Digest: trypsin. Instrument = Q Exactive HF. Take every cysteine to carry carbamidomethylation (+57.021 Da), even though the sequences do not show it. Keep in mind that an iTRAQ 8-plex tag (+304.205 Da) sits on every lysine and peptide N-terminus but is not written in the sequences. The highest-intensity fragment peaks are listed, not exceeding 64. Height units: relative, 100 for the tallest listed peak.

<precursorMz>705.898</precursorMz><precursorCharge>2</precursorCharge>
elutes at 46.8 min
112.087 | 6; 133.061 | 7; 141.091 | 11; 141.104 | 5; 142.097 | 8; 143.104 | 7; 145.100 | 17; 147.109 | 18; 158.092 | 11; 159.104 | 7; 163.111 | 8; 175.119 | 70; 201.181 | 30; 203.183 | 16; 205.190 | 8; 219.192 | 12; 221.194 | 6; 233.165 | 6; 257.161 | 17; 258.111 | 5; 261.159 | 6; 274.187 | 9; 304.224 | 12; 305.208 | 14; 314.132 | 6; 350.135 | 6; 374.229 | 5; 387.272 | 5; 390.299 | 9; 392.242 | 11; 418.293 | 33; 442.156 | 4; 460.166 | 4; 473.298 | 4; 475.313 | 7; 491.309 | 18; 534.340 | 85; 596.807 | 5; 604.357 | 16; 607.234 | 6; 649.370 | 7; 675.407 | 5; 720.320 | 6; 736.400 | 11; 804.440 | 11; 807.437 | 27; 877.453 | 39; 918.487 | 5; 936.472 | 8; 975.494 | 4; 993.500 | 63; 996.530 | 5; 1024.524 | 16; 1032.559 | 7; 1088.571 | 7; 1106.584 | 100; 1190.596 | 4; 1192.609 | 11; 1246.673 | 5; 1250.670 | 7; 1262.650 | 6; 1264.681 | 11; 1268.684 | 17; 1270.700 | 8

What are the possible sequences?
LGEASDFIVR 0.99

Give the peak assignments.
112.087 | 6 immonium R-NH3; 133.061 | 7 ?; 141.091 | 11 ?; 141.104 | 5 ?; 142.097 | 8 ?; 143.104 | 7 ?; 145.100 | 17 ?; 147.109 | 18 ?; 158.092 | 11 y1-NH3; 159.104 | 7 ?; 163.111 | 8 ?; 175.119 | 70 y1; 201.181 | 30 ?; 203.183 | 16 ?; 205.190 | 8 ?; 219.192 | 12 ?; 221.194 | 6 ?; 233.165 | 6 internal FI-CO; 257.161 | 17 y2-NH3; 258.111 | 5 internal GEA; 261.159 | 6 internal FI; 274.187 | 9 y2; 304.224 | 12 ?; 305.208 | 14 ?; 314.132 | 6 ?; 350.135 | 6 internal SDF; 374.229 | 5 ?; 387.272 | 5 y3; 390.299 | 9 a1; 392.242 | 11 ?; 418.293 | 33 b1; 442.156 | 4 ?; 460.166 | 4 ?; 473.298 | 4 ?; 475.313 | 7 b2; 491.309 | 18 ?; 534.340 | 85 y4; 596.807 | 5 ?; 604.357 | 16 b3; 607.234 | 6 ?; 649.370 | 7 y5; 675.407 | 5 b4; 720.320 | 6 ?; 736.400 | 11 y6; 804.440 | 11 ?; 807.437 | 27 y7; 877.453 | 39 b6; 918.487 | 5 ?; 936.472 | 8 y8; 975.494 | 4 y9-H2O; 993.500 | 63 y9; 996.530 | 5 a7; 1024.524 | 16 b7; 1032.559 | 7 ?; 1088.571 | 7 ?; 1106.584 | 100 ?; 1190.596 | 4 ?; 1192.609 | 11 ?; 1246.673 | 5 ?; 1250.670 | 7 ?; 1262.650 | 6 ?; 1264.681 | 11 ?; 1268.684 | 17 ?; 1270.700 | 8 ?

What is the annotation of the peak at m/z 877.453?
The peak at m/z 877.453 comes from b6, that is, the first 6 residues (LGEASD), charge 1+.

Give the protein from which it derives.
Reversion-inducing cysteine-rich protein with Kazal motifs (A0A8C2PBG7), residues 529 to 538; number of other genes with the same peptide: 3.

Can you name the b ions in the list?
b1, b2, b3, b4, b6 and b7.